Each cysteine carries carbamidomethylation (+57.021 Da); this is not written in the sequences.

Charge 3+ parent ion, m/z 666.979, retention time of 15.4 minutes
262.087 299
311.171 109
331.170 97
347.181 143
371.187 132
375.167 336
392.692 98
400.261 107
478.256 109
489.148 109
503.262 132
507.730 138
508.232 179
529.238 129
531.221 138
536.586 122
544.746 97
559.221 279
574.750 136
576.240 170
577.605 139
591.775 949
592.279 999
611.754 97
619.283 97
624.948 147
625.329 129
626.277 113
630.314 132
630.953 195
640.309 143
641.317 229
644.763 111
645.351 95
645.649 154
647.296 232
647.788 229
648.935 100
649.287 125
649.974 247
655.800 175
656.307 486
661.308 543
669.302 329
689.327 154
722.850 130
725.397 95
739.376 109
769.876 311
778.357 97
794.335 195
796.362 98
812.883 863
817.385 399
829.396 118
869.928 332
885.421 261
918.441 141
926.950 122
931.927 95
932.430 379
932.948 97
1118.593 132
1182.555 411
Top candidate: M[+15.9949]NLSNLQPAEGSTHNQNK
P(correct): 0.99
Other contenders: none
Chemical formula: C80H131N27O31S
Theoretical neutral mass: 1997.9225 Da
Cleavages seen: 10 of 17
Neutral mass: 1997.915 Da
Order taken from the database: M1-N2, S4-N5, P8-A9, G11-S12, N15-K18
Fragment ions: y11++ isotope (592.279), y11++ (591.775), y15++ (812.883), precursor-NH3+++ (661.308), y11+ (1182.555), b7+ (817.385), b3+ (375.167), b2+ (262.087), b5-NH3+ (559.221), y8+ (885.421), y12-NH3++ (647.296), y12++ (655.800), b5+ (576.240), precursor-CH4SO+++ (645.649), b6+ (689.327), a3+ (347.181), y5+ (640.309), y9++ (507.730), y6++ (371.187), y4+ (503.262), b6-CH4SO+ (625.329), b3-CH4SO+ (311.171)

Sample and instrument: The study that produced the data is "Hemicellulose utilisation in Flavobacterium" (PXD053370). The sample comes from Flavobacterium sp. F52. Peptides were generated by digestion with trypsin. Source instrument: Orbitrap Fusion.